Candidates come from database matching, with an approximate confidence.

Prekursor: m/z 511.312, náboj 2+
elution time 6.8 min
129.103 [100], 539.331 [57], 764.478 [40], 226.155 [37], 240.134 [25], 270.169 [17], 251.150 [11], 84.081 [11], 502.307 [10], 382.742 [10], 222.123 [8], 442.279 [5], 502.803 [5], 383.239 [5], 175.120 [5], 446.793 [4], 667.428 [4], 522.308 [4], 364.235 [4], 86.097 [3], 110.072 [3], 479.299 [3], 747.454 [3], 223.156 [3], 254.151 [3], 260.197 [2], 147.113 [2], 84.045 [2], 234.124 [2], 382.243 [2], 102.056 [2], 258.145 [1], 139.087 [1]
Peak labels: E-H2O immonium 84.045, K-NH3 immonium 84.081, L/I immonium 86.097, a1 102.056, y1 175.120, KP internal 226.155, b2-H2O 240.134, b2 258.145, y5++ 270.169, y7++ 382.742, y4 442.279, y8++ 446.793, prec-H2O++ 502.307, prec-NH3++ 502.803, y5-NH3 522.308, y5 539.331, y6 667.428, y7-NH3 747.454, y7 764.478
Candidate: EKPKPPLGR
Probability: 99%
Elemental formula: C46H80N14O12
Calculated mass: 1020.6080 Da
Matched intensity: 62%
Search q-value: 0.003
Source protein: LOC72520 protein (LOC72520, Q811J2)
Protein positions: 169-177
Species: Mus musculus
Residues whose order the peaks leave open: P6-G8

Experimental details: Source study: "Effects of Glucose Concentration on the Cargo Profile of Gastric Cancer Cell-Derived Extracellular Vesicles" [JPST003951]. Organism of origin: Mus musculus. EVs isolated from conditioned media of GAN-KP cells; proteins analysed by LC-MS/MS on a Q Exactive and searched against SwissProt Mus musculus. The sample was digested using trypsin. Instrument for these spectra: Q Exactive.